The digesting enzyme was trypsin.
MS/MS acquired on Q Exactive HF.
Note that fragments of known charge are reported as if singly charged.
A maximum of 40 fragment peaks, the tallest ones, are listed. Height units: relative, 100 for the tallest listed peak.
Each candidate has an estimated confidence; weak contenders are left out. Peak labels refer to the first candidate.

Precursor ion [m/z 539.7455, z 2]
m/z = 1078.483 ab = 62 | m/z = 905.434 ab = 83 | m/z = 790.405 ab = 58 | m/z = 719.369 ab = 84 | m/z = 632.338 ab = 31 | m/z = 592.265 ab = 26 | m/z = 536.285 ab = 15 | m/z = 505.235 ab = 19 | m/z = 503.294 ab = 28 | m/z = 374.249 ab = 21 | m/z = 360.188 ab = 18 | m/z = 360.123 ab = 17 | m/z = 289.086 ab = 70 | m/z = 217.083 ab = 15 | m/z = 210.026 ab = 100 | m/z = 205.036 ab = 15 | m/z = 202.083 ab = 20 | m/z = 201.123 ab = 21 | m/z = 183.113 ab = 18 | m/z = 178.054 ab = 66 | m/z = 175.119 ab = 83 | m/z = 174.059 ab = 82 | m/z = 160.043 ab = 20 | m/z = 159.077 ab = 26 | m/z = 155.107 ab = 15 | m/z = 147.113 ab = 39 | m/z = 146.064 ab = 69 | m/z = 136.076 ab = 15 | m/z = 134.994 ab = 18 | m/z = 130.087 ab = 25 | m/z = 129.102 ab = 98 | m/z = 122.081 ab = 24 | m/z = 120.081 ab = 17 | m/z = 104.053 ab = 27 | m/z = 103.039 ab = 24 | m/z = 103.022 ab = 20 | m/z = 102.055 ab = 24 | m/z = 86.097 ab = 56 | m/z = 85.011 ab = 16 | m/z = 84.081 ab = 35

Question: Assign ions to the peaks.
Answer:
175.119: y1 +R
374.249: y3 +AK
503.294: y4 +E
632.338: y5 +E
719.369: y6 +S
360.188: y6++
790.405: y7 +A
905.434: y8 +D
174.059: b1 +[Acetyl]-M
289.086: b2 +D
360.123: b3 +A
146.064: a1
1078.483: precursor
159.077: int AS
217.083: int SE
84.081: imm K-NH3
102.055: imm E
104.053: imm M

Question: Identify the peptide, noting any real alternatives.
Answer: [Acetyl]-MDASEEAKR
Estimated confidence: 99%
Other possibilities: none in contention

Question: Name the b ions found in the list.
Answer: b1, b2 and b3.

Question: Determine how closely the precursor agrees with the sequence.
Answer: From the calculated m/z, 539.7453, an error of +0.3 ppm follows.

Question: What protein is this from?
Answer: Rab guanine nucleotide exchange factor SEC2 (SEC2, P17065, Saccharomyces cerevisiae), residues 1 to 9.